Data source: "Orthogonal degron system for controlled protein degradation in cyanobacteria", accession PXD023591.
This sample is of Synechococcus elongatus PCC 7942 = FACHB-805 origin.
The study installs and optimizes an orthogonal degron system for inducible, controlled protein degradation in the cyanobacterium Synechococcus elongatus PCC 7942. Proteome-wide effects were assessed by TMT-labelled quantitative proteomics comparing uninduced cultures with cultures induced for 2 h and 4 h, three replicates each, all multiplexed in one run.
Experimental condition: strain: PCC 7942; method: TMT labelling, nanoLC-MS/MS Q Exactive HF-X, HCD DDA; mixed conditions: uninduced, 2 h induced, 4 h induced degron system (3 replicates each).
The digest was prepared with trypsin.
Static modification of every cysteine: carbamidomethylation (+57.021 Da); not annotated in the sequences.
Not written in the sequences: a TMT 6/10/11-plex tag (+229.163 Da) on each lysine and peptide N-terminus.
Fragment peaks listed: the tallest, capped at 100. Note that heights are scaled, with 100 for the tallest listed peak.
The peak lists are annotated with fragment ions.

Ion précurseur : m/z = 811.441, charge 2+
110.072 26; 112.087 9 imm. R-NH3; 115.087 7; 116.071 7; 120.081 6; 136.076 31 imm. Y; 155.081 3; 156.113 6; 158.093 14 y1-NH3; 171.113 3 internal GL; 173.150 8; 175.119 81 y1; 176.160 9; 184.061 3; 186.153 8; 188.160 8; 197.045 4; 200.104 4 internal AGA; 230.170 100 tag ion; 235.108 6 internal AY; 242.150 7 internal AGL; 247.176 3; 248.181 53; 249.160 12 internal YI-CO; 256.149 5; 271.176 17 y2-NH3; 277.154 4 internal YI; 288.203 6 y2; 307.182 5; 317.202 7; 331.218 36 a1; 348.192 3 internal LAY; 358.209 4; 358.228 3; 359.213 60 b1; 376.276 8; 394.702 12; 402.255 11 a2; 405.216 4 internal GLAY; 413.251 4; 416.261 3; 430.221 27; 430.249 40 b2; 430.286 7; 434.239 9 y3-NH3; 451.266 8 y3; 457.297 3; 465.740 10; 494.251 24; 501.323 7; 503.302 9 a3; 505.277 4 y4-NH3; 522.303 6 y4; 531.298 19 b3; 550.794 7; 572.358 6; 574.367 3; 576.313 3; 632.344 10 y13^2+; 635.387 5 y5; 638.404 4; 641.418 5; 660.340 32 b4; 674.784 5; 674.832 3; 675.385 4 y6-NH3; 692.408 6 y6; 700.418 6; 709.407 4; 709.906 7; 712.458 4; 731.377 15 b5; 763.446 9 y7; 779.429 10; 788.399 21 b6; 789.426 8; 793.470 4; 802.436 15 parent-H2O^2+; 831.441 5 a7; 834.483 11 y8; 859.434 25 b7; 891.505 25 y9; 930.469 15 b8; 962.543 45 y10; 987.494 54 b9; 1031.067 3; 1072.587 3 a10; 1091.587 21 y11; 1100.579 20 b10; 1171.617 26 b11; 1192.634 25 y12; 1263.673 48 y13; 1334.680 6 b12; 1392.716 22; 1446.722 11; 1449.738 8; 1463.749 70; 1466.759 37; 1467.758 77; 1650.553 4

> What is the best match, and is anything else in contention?
EATEAGAAGLAYIR
Est. probability: 99%

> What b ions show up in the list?
b1, b2, b3, b4, b5, b6, b7, b8, b9, b10, b11 and b12.

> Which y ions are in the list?
y1, y2, y3, y4, y5, y6, y7, y8, y9, y10, y11, y12 and y13.